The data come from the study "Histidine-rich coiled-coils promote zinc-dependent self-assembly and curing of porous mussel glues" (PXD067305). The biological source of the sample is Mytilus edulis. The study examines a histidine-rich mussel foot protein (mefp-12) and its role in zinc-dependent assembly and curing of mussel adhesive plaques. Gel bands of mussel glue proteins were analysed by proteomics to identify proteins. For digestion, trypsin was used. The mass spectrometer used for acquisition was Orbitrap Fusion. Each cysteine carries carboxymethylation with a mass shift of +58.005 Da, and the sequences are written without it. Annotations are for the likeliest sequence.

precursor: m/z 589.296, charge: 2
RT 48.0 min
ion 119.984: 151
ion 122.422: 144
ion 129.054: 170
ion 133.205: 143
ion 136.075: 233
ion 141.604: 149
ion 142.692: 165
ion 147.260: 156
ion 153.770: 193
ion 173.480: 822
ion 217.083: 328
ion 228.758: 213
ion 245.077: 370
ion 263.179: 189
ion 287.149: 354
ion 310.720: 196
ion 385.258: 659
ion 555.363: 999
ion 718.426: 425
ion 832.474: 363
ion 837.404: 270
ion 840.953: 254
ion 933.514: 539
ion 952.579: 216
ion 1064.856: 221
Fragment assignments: 385.258 = y3, 555.363 = y5, 718.426 = y6, 832.474 = y7, 933.514 = y8, 245.077 = b2, 217.083 = a2, 136.075 = imm Y
Best hit: DETNYGLPLR
Est. probability: 0.99
Runners-up: none close
Theoretical neutral mass: 1176.5775 Da
Intensity explained: 49%